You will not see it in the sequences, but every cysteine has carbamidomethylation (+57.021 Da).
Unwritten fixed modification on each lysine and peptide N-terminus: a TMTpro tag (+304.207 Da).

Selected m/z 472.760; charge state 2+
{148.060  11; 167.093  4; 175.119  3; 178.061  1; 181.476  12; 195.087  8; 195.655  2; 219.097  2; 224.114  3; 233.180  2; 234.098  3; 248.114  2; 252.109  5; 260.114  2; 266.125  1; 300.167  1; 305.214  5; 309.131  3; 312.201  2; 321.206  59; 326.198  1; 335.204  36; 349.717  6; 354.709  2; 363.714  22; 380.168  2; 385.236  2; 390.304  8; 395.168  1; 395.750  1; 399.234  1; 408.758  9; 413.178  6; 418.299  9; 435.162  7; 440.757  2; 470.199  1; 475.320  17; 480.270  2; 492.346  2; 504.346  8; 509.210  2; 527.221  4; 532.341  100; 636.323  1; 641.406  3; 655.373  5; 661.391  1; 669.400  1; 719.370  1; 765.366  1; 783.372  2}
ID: IGGHGAE
Chance of being right: 0.98
Also possible: none found
Molecular formula: C34[13C]7H66N10[15N]2O13; Bonds covered: 6 of 6; Measured neutral mass: 943.505 Da; Cleavage: one end was not made by the enzyme; Order taken from the database: none
Assignments:
| m/z | ion |
|---|---|
| 148.060 | y1 |
| 167.093 | GH-CO internal |
| 195.087 | GH internal |
| 219.097 | y2 |
| 252.109 | GGH internal |
| 266.125 | HGA internal |
| 305.214 | intact tag |
| 309.131 | GGHG internal |
| 326.198 | b4-H2O++ |
| 335.204 | b4++ |
| 354.709 | b5-H2O++ |
| 363.714 | b5++ |
| 390.304 | a1 |
| 395.168 | y4-H2O |
| 399.234 | b6++ |
| 413.178 | y4 |
| 418.299 | b1 |
| 470.199 | y5 |
| 475.320 | b2 |
| 504.346 | a3 |
| 509.210 | y6-H2O |
| 527.221 | y6 |
| 532.341 | b3 |
| 641.406 | a4 |
| 669.400 | b4 |

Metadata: Species listed for the study: Homo sapiens and Mus musculus. The study tests whether the enzyme PCMT1 forms the C-terminal cyclic imide degron recognised by cereblon (CRBN), and how PCMT1 and CRBN regulate substrates such as GLUL and PPA1. The deposited runs are high-pH fractions of one TMT-multiplexed proteome of hippocampus from wild-type and Crbn knockout mice, with 4 mice per genotype. Sample conditions: run type: fraction series; material: hippocampus; tmt channels: wild type and Crbn knockout mice (4 each); fraction: 14. Digest: trypsin. The spectra come from Orbitrap Eclipse, and fragmentation was by HCD.